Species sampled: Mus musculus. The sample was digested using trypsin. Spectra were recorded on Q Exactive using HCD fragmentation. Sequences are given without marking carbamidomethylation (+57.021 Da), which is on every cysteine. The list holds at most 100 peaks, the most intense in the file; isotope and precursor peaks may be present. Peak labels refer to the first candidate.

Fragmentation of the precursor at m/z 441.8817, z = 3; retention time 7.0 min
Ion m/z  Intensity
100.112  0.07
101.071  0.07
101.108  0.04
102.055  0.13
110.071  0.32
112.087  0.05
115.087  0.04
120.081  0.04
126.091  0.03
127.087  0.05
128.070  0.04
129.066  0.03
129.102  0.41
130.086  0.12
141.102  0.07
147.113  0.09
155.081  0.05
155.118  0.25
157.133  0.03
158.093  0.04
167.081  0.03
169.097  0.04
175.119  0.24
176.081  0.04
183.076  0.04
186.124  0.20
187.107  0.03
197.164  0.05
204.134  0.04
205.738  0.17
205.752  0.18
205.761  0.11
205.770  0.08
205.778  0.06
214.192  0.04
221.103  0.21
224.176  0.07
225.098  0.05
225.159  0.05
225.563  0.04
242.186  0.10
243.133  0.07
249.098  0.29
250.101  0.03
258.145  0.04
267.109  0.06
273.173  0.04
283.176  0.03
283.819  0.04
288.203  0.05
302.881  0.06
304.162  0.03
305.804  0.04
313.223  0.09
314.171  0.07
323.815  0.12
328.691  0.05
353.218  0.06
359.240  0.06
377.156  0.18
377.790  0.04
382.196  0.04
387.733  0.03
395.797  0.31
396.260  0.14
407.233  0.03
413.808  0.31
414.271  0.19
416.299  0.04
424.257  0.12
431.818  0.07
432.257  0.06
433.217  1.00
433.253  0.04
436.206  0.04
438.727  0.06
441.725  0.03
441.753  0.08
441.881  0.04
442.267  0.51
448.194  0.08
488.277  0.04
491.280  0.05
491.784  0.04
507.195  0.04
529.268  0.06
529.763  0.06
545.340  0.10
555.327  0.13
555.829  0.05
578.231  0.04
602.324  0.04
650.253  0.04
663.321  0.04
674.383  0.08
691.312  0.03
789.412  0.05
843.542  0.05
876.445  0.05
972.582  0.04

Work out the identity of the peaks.
101.071: imm(Q)
101.108: imm(K)
102.055: imm(E)
110.071: imm(H)
112.087: imm(R-NH3)
129.102: y1-H2O
130.086: y1-NH3
147.113: y1
221.103: a2
249.098: b2
250.101: b2 13C
258.145: y2-H2O
273.173: y4++
328.691: y5-H2O++
377.156: b3
432.257: y3
436.206: parent-NH3+++
438.727: y7++
441.881: parent+++
448.194: b4
529.268: y9-H2O++
529.763: y9-NH3++
545.340: y4
650.253: b6
674.383: y5
789.412: y6
876.445: y7

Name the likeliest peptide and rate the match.
[-17.0265]-QHQASDEIREK
Probability: 0.99

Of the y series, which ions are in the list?
y1, y3, y4, y5, y6 and y7.